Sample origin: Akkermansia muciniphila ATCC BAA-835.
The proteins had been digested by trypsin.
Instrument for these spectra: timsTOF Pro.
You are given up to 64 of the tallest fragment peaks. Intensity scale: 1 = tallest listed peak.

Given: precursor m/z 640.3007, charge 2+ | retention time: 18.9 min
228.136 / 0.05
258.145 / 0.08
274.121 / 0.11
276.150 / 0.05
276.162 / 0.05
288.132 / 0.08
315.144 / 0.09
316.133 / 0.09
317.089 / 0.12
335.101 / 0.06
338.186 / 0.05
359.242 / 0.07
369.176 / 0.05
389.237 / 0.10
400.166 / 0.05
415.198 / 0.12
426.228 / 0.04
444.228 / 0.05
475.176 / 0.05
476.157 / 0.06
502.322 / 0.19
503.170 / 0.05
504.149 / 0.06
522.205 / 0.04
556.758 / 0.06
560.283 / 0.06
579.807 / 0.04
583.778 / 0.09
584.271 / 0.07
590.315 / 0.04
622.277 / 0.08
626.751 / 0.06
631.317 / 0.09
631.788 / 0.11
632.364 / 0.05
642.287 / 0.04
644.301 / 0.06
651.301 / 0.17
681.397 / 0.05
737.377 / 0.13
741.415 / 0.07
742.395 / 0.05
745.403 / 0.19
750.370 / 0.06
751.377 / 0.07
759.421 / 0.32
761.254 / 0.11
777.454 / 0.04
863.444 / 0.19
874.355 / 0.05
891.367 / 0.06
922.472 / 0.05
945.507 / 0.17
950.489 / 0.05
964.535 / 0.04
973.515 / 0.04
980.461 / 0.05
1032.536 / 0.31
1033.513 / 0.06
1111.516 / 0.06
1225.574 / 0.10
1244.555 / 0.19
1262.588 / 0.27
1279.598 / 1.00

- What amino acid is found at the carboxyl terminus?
  Lysine, written K.

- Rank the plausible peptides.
  1. C[+57.0215]SSWQELLEK (99%)

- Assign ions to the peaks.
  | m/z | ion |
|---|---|
| 1279.598 | precursor |
| 759.421 | y6 |
| 1032.536 | y8 |
| 502.322 | y4 |
| 945.507 | y7 |
| 317.089 | b3-H2O |
| 631.788 | precursor-NH3 2+ |
| 761.254 | b6-NH3 |
| 389.237 | y3 |
| 258.145 | y2-H2O |
| 741.415 | y6-H2O |
| 335.101 | b3 |
| 560.283 | y9 2+ |
| 891.367 | b7 |
| 742.395 | y6-NH3 |
| 276.150 | y2 |
| 503.170 | b4-H2O |
| 874.355 | b7-NH3 |

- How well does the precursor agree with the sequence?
  The m/z should be 640.3030 in theory, so the error is -3.6 ppm.

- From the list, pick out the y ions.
  y2, y3, y4, y6, y7, y8 and y9.

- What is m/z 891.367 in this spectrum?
  Ion: b7. m/z: 891.367. Corresponds to the first 7 residues (CSSWQEL), charge 1+.